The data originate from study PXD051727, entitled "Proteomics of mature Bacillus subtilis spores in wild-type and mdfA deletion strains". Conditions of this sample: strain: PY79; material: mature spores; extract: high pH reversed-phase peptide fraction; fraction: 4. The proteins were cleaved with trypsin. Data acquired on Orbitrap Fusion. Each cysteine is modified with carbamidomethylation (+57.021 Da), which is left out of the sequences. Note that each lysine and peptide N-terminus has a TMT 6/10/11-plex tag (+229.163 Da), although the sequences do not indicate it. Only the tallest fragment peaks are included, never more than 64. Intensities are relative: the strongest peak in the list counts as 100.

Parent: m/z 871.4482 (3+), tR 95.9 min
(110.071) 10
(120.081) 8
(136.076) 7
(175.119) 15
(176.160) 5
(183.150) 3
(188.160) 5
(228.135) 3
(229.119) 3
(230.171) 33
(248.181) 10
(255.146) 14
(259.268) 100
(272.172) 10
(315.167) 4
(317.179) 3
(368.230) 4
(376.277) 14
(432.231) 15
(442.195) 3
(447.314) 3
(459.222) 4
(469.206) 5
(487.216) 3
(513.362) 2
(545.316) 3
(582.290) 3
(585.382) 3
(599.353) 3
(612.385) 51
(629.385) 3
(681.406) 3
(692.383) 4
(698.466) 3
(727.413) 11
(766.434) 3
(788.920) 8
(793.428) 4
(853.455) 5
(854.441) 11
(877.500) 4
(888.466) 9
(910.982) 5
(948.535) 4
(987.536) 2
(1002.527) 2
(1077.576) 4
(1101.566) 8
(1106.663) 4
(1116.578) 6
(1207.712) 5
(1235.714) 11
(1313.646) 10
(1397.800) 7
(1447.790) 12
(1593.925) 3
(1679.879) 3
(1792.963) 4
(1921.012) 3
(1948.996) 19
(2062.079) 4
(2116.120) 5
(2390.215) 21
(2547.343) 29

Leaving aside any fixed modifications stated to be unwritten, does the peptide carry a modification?
Yes. Modification entry: oxidation on M16.

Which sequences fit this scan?
SDIFGKEPDEMLELIM[Oxidation]DR (firm, 98%)

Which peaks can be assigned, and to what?
immonium F = 120.081, y_1 = 175.119, tag ion = 230.171, b_2 = 432.231, b_3 = 545.316, y_5-CH4SO = 599.353, b_4 = 692.383, b_10 2+ = 788.920, b_11 2+ = 854.441, b_12 2+ = 910.982, y_9-CH4SO = 1101.566, b_6 = 1106.663, a_7 = 1207.712, b_7 = 1235.714, y_11-CH4SO = 1313.646, b_9 = 1447.790